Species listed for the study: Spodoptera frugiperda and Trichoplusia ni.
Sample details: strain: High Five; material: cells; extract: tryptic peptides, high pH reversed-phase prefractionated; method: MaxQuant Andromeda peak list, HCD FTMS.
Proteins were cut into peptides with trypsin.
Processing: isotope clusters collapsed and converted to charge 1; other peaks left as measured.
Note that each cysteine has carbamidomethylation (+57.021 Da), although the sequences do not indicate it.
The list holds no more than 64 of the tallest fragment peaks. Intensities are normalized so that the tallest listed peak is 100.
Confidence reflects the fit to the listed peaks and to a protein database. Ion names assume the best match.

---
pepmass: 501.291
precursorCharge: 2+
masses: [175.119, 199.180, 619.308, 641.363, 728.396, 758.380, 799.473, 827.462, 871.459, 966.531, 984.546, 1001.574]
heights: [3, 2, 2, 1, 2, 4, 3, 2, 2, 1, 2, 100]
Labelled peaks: 1001.57 (parent), 758.38 (y6-NH3), 175.12 (y1), 799.47 (a7), 827.46 (b7), 199.18 (a2), 728.40 (b6), 619.31 (y5), 871.46 (y7-NH3), 641.36 (b5)
Proposed peptides:
1) LIREESVR: 0.90
Modifications: none
Elemental formula: C42H76N14O14
Calculated monoisotopic mass: 1000.5665 Da
Matched intensity: 97%
Bond coverage: 4 of 7
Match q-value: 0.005
Source protein: Eukaryotic translation initiation factor 3 subunit C (LOC113503061, A0A7E5WK01)
Residues: 745-752
Observed mass: 1000.567 Da
Residues the ladder does not order: L1-R3